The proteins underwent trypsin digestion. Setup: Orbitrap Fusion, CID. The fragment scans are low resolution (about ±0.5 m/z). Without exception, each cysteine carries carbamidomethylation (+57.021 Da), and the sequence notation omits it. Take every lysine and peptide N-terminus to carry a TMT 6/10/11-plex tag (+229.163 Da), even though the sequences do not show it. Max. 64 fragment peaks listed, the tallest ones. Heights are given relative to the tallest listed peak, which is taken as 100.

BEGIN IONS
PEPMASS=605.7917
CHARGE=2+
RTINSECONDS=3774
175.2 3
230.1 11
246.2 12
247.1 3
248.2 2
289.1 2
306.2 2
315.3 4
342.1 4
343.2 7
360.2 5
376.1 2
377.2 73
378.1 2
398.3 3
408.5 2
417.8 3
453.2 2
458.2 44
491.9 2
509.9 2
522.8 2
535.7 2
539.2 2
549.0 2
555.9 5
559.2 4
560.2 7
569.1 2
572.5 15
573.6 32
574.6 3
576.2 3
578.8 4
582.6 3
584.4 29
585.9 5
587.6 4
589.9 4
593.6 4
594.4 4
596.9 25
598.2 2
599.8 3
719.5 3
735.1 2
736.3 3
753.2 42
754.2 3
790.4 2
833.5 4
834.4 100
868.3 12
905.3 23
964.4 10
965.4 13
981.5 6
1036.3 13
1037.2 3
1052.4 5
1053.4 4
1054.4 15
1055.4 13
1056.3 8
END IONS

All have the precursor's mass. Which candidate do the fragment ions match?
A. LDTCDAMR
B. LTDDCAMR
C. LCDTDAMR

LDTCDAMR, choice A. The matched b and y ions number 14 for A, 9 for B and 12 for C.

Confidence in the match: confident
Assignments: 834.4 b5, 377.2 y3, 458.2 b2, 753.2 y6, 596.9 p-H2O^2, 905.3 b6, 1036.3 b7, 868.3 y7, 343.2 b1, 360.2 y3-NH3, 559.2 b3, 315.3 a1, 754.2 y6 M+1, 175.2 y1, 1037.2 b7 M+1, 306.2 y2, 289.1 y2-NH3, 378.1 y3 M+1